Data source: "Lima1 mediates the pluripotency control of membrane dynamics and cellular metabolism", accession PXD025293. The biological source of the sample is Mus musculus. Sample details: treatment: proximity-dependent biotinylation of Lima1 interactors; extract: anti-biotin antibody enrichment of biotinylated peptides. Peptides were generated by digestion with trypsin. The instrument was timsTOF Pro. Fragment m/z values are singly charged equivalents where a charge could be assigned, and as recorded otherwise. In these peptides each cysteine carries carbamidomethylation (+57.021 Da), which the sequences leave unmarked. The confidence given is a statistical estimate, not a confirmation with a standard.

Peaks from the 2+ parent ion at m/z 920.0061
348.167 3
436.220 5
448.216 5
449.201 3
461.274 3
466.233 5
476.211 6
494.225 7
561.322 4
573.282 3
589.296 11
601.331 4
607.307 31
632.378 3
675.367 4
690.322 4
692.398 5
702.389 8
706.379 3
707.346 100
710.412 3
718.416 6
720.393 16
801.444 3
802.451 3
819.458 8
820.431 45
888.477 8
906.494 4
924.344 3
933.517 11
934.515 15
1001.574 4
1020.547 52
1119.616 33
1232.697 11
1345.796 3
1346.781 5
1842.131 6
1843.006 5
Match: TSAAYLLVSLIPSNSFR, probability 90%
Chemical formula: C84H135N21O25 | Calculated mass: 1837.9938 Da | Mass error: +2.1 ppm | Source protein: Ubiquitin carboxyl-terminal hydrolase 34 (Usp34, Q6ZQ93) | Protein positions: 2719-2735 | Neutral mass: 1837.998 Da
Assignments:
348.167 3 ?
436.220 5 ?
448.216 5 ?
449.201 3 ?
461.274 3 internal AYLL
466.233 5 a5
476.211 6 b5-H2O
494.225 7 b5
561.322 4 ?
573.282 3 ?
589.296 11 b6-H2O
601.331 4 ?
607.307 31 b6
632.378 3 ?
675.367 4 ?
690.322 4 y6-NH3
692.398 5 a7
702.389 8 b7-H2O
706.379 3 ?
707.346 100 y6
710.412 3 ?
718.416 6 ?
720.393 16 b7
801.444 3 b8-H2O
802.451 3 ?
819.458 8 b8
820.431 45 y7
888.477 8 b9-H2O
906.494 4 b9
924.344 3 ?
933.517 11 y8
934.515 15 ?
1001.574 4 b10-H2O
1020.547 52 y9
1119.616 33 y10
1232.697 11 y11
1345.796 3 y12
1346.781 5 ?
1842.131 6 ?
1843.006 5 ?